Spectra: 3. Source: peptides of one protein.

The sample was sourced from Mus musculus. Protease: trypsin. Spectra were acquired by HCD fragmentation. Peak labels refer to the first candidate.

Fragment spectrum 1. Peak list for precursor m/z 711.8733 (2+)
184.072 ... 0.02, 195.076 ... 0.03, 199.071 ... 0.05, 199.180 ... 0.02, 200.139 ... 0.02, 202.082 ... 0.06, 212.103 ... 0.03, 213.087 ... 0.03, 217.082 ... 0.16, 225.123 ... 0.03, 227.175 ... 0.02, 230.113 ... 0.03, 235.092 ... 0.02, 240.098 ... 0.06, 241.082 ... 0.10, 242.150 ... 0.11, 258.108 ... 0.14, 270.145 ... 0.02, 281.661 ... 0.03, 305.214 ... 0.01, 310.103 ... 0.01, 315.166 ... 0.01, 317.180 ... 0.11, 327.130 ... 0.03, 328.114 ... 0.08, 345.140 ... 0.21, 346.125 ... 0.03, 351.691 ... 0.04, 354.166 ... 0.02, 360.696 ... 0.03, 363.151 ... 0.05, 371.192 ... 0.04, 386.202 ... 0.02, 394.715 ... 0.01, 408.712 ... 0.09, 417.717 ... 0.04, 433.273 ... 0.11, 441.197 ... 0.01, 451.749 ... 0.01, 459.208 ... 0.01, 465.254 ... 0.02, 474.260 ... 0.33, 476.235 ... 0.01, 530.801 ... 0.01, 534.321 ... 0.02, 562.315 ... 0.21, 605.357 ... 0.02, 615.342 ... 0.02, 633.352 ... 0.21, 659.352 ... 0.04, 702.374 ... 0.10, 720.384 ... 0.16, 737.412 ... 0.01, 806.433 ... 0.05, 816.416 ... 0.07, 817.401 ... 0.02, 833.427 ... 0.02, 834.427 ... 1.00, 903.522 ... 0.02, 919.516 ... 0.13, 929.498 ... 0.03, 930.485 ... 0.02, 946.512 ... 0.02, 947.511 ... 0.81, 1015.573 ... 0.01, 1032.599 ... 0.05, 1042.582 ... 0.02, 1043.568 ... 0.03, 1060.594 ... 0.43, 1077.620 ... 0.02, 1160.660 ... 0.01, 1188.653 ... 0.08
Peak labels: 235.092 (y2) | 363.151 (y3) | 476.235 (y4) | 433.273 (b1) | 562.315 (b2) | 633.352 (b3) | 720.384 (b4) | 834.427 (b5) | 947.511 (b6) | 1060.594 (b7) | 1188.653 (b8) | 217.082 (y2-H2O) | 345.140 (y3-H2O) | 346.125 (y3-NH3) | 459.208 (y4-NH3) | 615.342 (b3-H2O) | 702.374 (b4-H2O) | 816.416 (b5-H2O) | 817.401 (b5-NH3) | 929.498 (b6-H2O) | 930.485 (b6-NH3) | 1042.582 (b7-H2O) | 1043.568 (b7-NH3) | 534.321 (a2) | 605.357 (a3) | 806.433 (a5) | 919.516 (a6) | 1032.599 (a7) | 1160.660 (a8) | 184.072 (internal-SN-H2O) | 199.180 (internal-LL-CO) | 202.082 (internal-SN) | 227.175 (internal-LL) | 230.113 (internal-QE-CO) | 240.098 (internal-QE-H2O) | 242.150 (internal-LQ) | 258.108 (internal-QE) | 315.166 (internal-SNL) | 371.192 (internal-LQE) | 386.202 (internal-ASNL) | 305.214 (intact tag)
Proposed sequence: [TMTpro]-QEASNLLQES, 0.99

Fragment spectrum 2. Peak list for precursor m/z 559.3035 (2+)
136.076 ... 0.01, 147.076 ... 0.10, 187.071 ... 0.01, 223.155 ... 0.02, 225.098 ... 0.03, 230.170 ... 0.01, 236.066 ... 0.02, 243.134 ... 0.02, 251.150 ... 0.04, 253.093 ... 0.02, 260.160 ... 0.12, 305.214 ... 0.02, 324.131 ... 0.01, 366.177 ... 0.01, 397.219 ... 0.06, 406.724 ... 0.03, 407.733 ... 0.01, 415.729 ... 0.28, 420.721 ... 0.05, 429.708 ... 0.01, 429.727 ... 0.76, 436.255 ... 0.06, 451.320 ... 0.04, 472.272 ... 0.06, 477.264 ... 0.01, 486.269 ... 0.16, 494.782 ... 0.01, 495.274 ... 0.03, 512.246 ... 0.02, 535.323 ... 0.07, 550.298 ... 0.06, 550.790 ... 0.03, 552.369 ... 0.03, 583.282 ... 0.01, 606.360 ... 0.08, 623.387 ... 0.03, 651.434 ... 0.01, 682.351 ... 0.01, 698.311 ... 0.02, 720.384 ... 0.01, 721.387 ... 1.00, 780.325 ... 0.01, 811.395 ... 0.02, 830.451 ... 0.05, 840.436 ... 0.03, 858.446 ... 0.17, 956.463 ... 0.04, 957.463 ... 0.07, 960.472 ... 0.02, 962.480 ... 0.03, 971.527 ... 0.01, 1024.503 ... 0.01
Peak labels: 147.076 (y1) | 260.160 (y2) | 397.219 (y3) | 512.246 (y4) | 583.282 (y5) | 682.351 (y6) | 436.255 (b1) | 535.323 (b2) | 606.360 (b3) | 721.387 (b4) | 858.446 (b5) | 429.727 (b5²⁺) | 971.527 (b6) | 486.269 (b6²⁺) | 243.134 (y2-NH3) | 840.436 (b5-H2O) | 420.721 (b5-H2O²⁺) | 477.264 (b6-H2O²⁺) | 830.451 (a5) | 550.298 (p-H2O²⁺) | 550.790 (p-NH3²⁺) | 187.071 (internal-AD) | 223.155 (internal-HL-CO) | 225.098 (internal-DH-CO) | 251.150 (internal-HL) | 253.093 (internal-DH) | 324.131 (internal-ADH) | 366.177 (internal-DHL) | 305.214 (intact tag)
Proposed sequence: [TMTpro]-MVADHLQ, 0.99

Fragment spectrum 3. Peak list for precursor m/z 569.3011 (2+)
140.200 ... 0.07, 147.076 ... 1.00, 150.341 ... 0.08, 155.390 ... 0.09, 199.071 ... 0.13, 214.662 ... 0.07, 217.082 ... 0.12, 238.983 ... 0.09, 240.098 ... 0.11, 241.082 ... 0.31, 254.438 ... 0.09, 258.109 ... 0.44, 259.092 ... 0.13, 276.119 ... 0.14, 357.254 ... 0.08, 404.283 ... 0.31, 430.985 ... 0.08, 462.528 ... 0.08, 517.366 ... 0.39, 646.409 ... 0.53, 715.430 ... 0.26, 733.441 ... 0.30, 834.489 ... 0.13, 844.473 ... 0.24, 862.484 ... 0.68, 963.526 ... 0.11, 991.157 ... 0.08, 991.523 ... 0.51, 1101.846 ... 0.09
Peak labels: 147.076 (y1) | 276.119 (y2) | 404.283 (b1) | 517.366 (b2) | 646.409 (b3) | 733.441 (b4) | 862.484 (b5) | 991.523 (b6) | 258.109 (y2-H2O) | 259.092 (y2-NH3) | 715.430 (b4-H2O) | 844.473 (b5-H2O) | 834.489 (a5) | 963.526 (a6) | 199.071 (internal-ES-H2O) | 217.082 (internal-ES)
Proposed sequence: [TMTpro]-VLESEEQ, 0.99

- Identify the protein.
  Cullin-2 (Cul2, Q9D4H8).

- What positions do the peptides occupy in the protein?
  VLESEEQ (76-82), QEASNLLQES (221-230), MVADHLQ (270-276).

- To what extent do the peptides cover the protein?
  The peptides include 24 of the 745 residues of the protein (3%).